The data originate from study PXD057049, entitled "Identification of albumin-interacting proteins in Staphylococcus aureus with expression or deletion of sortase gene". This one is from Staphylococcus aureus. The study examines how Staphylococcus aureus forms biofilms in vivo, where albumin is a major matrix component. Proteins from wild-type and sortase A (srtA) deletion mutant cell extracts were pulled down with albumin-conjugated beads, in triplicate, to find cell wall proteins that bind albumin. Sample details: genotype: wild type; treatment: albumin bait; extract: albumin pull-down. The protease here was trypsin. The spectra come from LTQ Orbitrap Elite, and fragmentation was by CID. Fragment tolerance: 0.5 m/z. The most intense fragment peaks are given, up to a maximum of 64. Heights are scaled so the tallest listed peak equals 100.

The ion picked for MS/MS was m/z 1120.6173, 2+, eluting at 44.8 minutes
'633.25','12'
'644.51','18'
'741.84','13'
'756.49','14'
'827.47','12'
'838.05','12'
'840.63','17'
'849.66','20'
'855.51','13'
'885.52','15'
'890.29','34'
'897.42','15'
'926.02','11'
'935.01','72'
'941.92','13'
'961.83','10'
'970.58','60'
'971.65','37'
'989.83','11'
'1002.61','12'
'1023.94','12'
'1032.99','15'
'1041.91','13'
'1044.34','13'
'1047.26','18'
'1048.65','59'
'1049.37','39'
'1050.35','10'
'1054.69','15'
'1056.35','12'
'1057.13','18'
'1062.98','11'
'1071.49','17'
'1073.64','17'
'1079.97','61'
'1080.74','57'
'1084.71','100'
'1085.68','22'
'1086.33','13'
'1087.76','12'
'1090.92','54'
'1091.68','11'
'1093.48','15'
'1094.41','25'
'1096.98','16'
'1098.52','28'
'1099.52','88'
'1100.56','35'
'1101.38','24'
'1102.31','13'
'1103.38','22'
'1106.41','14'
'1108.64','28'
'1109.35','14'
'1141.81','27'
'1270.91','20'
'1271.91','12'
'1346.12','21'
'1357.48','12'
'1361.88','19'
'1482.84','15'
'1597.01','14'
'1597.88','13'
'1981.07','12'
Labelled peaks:
644.51	y6+
1141.81	y11+
1270.91	y12+ +E
756.49	b6+
855.51	b7+ +V
970.58	b8+ +D
1099.52	b9+ +E
1597.01	b14+
849.66	b15++ +T
1981.07	b18+ +VAI
827.47	a7+
1071.49	a9+
840.63	y8-H2O+ or b15-H2O++
971.65	b8+ isotope
1100.56	b9+ isotope
1271.91	y12+ isotope
1597.88	b14+ isotope
Suggested sequence: RFQPVQVDEPSVVDTVAILK
Certainty: 99%
Alternative assignments: -
Modifications: none
Molecular formula: C101H166N26O31
Monoisotopic mass: 2239.2212 Da
Share of listed intensity explained: 28%
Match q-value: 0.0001
Organism: Staphylococcus aureus